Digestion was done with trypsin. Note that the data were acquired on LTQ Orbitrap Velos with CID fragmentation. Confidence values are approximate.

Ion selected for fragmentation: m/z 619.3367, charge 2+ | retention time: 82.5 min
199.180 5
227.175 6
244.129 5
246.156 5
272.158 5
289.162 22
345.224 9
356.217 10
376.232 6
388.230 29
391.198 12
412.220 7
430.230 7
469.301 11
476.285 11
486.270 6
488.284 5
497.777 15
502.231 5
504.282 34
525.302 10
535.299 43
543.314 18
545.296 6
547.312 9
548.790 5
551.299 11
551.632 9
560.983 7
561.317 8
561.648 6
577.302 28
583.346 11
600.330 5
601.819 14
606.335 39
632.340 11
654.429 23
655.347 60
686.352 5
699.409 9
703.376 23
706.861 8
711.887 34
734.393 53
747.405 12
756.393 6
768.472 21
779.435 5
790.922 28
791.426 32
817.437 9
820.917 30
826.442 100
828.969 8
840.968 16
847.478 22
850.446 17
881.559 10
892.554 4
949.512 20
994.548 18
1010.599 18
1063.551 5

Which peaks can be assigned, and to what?
734.393 y6; 535.299 y4; 606.335 y5; 504.282 b5; 388.230 y3; 703.376 b7; 289.162 y2; 847.478 y7; 949.512 b9; 994.548 y8; 850.446 b8; 497.777 y8^2+; 391.198 b4; 632.340 b6; 476.285 a5; 547.312 y9^2+; 486.270 b5-H2O; 686.352 b7-NH3; 488.284 internal VFLQ; 244.129 b3; 1063.551 b10

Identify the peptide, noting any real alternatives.
SGVFLQAFVNR 99%